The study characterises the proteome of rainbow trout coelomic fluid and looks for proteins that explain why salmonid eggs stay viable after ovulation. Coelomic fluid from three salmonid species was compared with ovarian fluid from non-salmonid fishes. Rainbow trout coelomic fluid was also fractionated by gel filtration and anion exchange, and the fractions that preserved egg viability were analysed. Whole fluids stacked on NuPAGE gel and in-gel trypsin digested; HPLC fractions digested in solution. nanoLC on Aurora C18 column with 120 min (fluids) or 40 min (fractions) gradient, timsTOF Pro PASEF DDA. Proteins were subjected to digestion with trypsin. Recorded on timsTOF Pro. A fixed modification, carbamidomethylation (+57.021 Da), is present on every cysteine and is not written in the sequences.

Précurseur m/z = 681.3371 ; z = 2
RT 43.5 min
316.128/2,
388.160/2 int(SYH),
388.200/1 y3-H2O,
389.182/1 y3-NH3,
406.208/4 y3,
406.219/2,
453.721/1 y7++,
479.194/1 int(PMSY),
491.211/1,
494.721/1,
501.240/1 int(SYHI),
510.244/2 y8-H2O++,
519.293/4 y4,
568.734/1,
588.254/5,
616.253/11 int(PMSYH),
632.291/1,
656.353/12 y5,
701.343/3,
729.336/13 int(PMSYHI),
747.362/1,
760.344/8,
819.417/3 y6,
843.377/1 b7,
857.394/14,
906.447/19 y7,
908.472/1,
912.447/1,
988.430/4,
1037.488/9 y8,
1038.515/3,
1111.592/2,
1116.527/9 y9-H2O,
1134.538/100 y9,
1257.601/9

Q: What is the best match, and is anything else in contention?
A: NIPMSYHIQMK
Est. probability: 99%

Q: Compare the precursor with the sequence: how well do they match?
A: That is an error of -2.6 ppm, since the calculated m/z is 681.3389.

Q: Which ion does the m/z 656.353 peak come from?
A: The ion observed at m/z 656.353 is y5. It represents the last 5 residues (HIQMK), charge 1+.

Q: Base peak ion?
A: The peak at m/z 1134.538 is assigned to y9, which represents the last 9 residues (PMSYHIQMK), charge 1+.

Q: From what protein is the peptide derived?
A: Alpha-2-macroglobulin-like isoform X1 (LOC113058412, A0A6P6LBY7, Carassius auratus), residues 1396 to 1406.